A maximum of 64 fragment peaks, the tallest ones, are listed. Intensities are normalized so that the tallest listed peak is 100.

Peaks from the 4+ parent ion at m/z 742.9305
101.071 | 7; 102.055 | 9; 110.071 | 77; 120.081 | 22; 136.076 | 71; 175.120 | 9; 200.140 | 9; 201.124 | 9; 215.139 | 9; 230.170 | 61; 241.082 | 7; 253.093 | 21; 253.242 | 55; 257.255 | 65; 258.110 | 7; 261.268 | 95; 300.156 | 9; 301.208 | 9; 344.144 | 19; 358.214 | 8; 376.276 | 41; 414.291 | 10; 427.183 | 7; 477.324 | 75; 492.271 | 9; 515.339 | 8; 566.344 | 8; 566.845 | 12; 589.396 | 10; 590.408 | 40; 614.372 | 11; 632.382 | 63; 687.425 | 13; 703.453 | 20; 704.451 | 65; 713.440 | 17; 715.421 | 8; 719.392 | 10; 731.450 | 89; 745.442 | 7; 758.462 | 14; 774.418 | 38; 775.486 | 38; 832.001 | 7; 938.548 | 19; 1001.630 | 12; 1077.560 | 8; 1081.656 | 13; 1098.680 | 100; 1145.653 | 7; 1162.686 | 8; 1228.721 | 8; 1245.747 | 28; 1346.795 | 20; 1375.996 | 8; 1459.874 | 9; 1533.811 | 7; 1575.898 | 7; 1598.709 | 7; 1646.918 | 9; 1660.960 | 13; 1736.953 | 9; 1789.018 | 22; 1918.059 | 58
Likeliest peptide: (tmt)-ALTSGDK(tmt)PFITAQELYANLTK(tmt)
ID confidence: 99%
Error: +1.3 ppm | Matched intensity: 42% | Backbone bonds with an ion: 15 of 20 | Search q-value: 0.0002 | Organism: Mytilus galloprovincialis | Order not shown by the fragments: S4-D6, F9-A12
Peak assignments:
101.071 | 7 [imm Q]; 102.055 | 9 [imm E]; 110.071 | 77 [?]; 120.081 | 22 [imm F]; 136.076 | 71 [imm Y]; 175.120 | 9 [?]; 200.140 | 9 [?]; 201.124 | 9 [?]; 215.139 | 9 [?]; 230.170 | 61 [whole tag]; 241.082 | 7 [?]; 253.093 | 21 [?]; 253.242 | 55 [?]; 257.255 | 65 [?]; 258.110 | 7 [?]; 261.268 | 95 [?]; 300.156 | 9 [?]; 301.208 | 9 [b1]; 344.144 | 19 [?]; 358.214 | 8 [int(PFI)]; 376.276 | 41 [y1]; 414.291 | 10 [b2]; 427.183 | 7 [?]; 477.324 | 75 [y2]; 492.271 | 9 [?]; 515.339 | 8 [b3]; 566.344 | 8 [b7 2+]; 566.845 | 12 [?]; 589.396 | 10 [?]; 590.408 | 40 [y3]; 614.372 | 11 [?]; 632.382 | 63 [?]; 687.425 | 13 [y4-NH3]; 703.453 | 20 [?]; 704.451 | 65 [y4]; 713.440 | 17 [?]; 715.421 | 8 [?]; 719.392 | 10 [?]; 731.450 | 89 [?]; 745.442 | 7 [?]; 758.462 | 14 [y5-NH3]; 774.418 | 38 [b6]; 775.486 | 38 [y5]; 832.001 | 7 [?]; 938.548 | 19 [y6]; 1001.630 | 12 [?]; 1077.560 | 8 [?]; 1081.656 | 13 [?]; 1098.680 | 100 [?]; 1145.653 | 7 [?]; 1162.686 | 8 [?]; 1228.721 | 8 [b8]; 1245.747 | 28 [?]; 1346.795 | 20 [?]; 1375.996 | 8 [?]; 1459.874 | 9 [?]; 1533.811 | 7 [?]; 1575.898 | 7 [y12-H2O]; 1598.709 | 7 [?]; 1646.918 | 9 [?]; 1660.960 | 13 [b12]; 1736.953 | 9 [?]; 1789.018 | 22 [b13]; 1918.059 | 58 [b14]

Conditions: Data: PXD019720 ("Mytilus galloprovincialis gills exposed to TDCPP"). Organism: Mytilus galloprovincialis. Sample conditions: run type: fraction series; material: gills; mixed conditions: control, solvent control (acetone) and TDCPP 10 µg/L at 7 and 28 days; extract: high pH reversed-phase peptide fraction; fraction: fraction 7. For digestion, trypsin was used. Analysis was carried out on LTQ Orbitrap Elite.